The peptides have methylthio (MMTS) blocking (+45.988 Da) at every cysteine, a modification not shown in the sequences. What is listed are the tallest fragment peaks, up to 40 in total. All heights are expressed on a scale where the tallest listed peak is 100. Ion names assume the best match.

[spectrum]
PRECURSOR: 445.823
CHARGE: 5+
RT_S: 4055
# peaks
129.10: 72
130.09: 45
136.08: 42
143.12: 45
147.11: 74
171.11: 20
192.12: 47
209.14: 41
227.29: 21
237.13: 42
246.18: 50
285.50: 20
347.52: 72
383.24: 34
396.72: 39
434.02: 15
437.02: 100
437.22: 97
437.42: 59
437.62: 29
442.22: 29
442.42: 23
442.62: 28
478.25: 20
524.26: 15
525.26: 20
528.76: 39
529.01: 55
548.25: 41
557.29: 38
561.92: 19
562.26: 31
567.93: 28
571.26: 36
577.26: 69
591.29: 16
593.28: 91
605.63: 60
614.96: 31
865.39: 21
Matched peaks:
129.10,y1-H2O+
130.09,y1-NH3+
136.08,Imm-Y
143.12,a2+
147.11,y1+
171.11,b2+
192.12,y3++
246.18,y2+
285.50,y7+++
347.52,y9+++
383.24,y3+
442.22,parent-H2O^5
442.42,parent-NH3^5
442.62,parent-NH3^5 isotope
865.39,b16++
Proposed sequence: LGIQTVAVYSDADRDSLHVK with a calcium ion in place of two protons (+37.947 Da) (unlocalised), probability 0.40
Measured neutral mass: 2224.079 Da

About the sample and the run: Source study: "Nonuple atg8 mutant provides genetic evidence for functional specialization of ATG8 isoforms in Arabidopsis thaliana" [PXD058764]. Species of origin: Arabidopsis thaliana. Sample details: strain: Col-0; material: seedlings, 7-day-old; extract: streptavidin pull-down of biotinylated proteins, on-bead trypsin digest. The digesting enzyme was trypsin. Mass spectrometer Orbitrap Exploris 480, fragmentation HCD.